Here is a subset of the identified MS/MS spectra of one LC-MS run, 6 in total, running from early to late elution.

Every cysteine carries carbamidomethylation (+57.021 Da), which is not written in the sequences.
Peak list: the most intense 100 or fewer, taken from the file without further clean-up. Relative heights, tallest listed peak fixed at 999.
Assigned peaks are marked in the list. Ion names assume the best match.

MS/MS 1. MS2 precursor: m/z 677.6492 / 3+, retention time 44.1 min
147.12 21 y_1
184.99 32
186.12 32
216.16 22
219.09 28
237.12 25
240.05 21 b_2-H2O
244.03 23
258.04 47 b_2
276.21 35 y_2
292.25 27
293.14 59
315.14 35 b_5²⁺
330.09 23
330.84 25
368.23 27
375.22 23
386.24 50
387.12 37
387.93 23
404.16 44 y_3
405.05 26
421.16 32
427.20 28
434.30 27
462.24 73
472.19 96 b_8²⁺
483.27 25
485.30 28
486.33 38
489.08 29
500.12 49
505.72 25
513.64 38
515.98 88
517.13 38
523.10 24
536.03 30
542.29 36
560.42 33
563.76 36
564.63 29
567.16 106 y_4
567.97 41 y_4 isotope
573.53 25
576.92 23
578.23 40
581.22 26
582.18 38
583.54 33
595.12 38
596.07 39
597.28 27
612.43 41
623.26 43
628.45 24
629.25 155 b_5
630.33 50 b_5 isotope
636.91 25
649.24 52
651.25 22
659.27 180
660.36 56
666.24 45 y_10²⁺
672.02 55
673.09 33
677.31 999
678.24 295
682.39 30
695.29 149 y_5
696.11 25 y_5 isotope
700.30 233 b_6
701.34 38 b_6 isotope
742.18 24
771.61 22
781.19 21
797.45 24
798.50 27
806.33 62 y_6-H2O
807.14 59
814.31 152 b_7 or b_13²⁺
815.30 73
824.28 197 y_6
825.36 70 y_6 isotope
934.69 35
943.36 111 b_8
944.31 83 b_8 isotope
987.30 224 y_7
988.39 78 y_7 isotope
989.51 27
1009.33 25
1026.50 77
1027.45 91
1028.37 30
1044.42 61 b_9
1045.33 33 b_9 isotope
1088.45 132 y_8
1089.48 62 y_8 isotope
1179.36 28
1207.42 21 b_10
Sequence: RTEELANETYEQYQEK - 99%
Order taken from the database: R1-T2, E3-L5, N7-E8

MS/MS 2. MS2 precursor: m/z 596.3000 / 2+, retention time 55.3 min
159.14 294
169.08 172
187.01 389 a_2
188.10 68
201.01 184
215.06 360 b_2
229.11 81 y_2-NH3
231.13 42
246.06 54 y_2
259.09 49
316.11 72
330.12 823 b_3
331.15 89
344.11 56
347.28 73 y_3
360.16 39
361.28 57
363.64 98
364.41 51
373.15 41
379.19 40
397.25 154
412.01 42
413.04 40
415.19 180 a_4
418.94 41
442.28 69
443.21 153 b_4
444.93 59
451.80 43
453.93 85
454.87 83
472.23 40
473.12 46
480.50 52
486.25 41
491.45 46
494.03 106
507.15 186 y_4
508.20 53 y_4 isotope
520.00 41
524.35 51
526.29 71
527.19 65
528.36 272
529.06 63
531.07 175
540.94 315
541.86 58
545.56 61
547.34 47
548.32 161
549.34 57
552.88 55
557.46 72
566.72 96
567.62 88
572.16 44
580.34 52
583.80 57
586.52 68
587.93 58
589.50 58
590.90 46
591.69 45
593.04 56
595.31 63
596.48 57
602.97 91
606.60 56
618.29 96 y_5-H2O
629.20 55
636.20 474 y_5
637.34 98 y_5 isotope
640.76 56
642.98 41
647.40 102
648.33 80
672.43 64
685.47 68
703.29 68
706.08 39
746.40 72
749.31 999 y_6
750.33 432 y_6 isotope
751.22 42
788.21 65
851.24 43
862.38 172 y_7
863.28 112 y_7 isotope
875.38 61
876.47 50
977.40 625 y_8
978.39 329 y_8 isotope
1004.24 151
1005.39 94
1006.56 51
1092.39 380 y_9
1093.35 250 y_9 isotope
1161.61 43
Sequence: VDDIIECTVK - 99%
Order taken from the database: V9-K10

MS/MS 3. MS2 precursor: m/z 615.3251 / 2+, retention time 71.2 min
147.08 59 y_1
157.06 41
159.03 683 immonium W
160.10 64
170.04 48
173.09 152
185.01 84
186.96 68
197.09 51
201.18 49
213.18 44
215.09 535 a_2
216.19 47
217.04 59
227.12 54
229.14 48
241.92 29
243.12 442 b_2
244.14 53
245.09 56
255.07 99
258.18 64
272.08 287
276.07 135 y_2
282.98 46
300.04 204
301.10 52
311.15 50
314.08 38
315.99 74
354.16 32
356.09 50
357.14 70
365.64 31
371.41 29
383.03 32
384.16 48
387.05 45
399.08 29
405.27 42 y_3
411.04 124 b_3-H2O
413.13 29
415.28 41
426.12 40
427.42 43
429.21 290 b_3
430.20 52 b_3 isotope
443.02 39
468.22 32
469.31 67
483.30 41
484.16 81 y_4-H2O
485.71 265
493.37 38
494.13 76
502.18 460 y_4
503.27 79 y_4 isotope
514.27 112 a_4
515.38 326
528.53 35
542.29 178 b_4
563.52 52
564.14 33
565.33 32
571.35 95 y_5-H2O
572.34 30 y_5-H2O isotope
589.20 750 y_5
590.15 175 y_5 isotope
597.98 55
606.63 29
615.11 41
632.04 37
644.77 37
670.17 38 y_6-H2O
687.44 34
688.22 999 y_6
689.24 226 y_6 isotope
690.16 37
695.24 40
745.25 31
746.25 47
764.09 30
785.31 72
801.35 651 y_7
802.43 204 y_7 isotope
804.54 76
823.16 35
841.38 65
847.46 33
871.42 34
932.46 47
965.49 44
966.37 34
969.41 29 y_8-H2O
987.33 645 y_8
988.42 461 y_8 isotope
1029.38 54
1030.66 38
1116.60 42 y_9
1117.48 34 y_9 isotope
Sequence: LEWLVSPEEK - 99%
Order taken from the database: none

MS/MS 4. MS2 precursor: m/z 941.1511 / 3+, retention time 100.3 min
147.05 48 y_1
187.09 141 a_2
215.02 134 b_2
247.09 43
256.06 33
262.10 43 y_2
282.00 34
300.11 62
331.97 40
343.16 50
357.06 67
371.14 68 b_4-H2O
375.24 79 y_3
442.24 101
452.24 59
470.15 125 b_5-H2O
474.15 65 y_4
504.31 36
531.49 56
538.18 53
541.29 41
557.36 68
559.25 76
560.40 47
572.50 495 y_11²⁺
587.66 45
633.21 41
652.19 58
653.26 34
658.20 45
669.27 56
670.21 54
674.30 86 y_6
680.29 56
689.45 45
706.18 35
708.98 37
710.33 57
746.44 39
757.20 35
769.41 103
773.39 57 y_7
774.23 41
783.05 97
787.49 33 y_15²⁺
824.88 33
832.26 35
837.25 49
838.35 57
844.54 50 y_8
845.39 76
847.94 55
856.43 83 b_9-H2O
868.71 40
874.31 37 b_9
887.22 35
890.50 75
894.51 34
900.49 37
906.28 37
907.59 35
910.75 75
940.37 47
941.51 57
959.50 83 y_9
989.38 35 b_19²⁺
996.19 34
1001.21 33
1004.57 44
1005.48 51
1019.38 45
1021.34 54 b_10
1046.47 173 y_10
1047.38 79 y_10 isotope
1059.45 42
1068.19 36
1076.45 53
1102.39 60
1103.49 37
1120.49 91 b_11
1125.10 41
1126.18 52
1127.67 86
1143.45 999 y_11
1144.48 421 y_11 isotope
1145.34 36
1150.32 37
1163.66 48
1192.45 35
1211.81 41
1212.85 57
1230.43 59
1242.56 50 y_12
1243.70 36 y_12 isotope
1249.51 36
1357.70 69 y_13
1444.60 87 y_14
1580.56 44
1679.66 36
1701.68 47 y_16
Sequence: TLSSVSGLEFVQESDVPSDAVSIVIDK - 99%
Order taken from the database: T1-L2, S3-E9, S22-I23

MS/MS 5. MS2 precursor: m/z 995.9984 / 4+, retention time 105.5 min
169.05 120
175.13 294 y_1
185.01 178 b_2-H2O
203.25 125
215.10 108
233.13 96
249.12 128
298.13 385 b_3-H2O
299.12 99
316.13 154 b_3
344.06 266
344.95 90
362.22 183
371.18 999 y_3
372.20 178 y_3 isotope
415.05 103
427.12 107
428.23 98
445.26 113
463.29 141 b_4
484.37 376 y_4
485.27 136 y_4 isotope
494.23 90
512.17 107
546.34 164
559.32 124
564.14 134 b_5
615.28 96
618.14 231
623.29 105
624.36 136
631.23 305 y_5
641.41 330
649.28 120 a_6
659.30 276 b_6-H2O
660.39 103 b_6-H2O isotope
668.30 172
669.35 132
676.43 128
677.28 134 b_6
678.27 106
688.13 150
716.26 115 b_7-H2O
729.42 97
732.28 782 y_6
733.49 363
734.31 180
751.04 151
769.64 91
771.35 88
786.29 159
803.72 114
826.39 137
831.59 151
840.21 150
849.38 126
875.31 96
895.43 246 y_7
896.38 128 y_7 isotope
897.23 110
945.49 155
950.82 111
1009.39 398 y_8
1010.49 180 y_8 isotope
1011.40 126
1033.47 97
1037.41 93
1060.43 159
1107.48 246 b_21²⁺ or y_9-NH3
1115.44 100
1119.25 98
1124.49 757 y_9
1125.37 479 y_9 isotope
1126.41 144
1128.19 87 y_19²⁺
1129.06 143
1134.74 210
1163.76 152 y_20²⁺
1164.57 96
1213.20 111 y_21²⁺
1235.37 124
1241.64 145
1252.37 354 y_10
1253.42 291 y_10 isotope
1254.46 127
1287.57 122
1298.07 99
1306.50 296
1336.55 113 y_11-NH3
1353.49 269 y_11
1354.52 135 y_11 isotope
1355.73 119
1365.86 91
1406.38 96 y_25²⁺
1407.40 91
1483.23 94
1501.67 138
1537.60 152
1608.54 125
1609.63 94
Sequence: TTIFTLGSADYTVEGVAMKLDAPVFTQDNYTM(ox)LPVR - 99%
Order taken from the database: T1-I3, G7-Y11, T12-G15, M18-F25, P34-V35

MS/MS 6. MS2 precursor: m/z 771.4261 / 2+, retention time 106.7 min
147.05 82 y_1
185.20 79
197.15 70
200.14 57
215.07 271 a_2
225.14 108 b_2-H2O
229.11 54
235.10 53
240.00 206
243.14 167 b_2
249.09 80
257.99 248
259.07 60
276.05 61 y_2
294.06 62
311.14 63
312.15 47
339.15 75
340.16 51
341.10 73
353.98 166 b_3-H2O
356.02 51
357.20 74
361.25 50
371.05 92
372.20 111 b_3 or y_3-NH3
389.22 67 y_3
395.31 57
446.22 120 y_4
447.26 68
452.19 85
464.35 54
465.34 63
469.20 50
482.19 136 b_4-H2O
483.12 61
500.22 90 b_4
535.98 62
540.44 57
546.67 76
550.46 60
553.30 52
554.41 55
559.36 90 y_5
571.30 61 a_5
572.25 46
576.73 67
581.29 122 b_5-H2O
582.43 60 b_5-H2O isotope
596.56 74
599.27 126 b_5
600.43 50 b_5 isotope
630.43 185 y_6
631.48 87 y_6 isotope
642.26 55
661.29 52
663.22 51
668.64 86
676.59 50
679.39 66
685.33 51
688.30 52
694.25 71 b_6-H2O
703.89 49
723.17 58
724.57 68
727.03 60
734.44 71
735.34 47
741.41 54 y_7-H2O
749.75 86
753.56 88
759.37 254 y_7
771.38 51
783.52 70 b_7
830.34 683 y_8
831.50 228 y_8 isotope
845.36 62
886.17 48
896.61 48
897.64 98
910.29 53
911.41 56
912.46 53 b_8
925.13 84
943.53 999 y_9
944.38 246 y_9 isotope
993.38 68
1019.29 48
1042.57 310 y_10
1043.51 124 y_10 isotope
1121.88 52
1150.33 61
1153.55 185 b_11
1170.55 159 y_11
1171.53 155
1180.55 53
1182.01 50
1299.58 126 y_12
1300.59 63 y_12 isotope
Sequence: ELEQVLAEALGLEK - 99%
Order taken from the database: E1-L2

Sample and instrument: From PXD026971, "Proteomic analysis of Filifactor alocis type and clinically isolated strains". Taxonomy: Filifactor alocis. Plate-grown cells (FAA, anaerobic, 3 days) suspended in PBS, digested with PreOmics iST kit; nano-LC C18 (EASY-Spray) 110 min gradient, Orbitrap Fusion DDA, HCD ion trap MS/MS; pooled reference sample for Progenesis label-free quantification. Sample conditions: material: cells; medium: fastidious anaerobe agar; time: 3 days; extract: tryptic digest (PreOmics iST). The digest was prepared with trypsin. Measured on Orbitrap Fusion (HCD). Fragment m/z values are accurate only to about 0.5.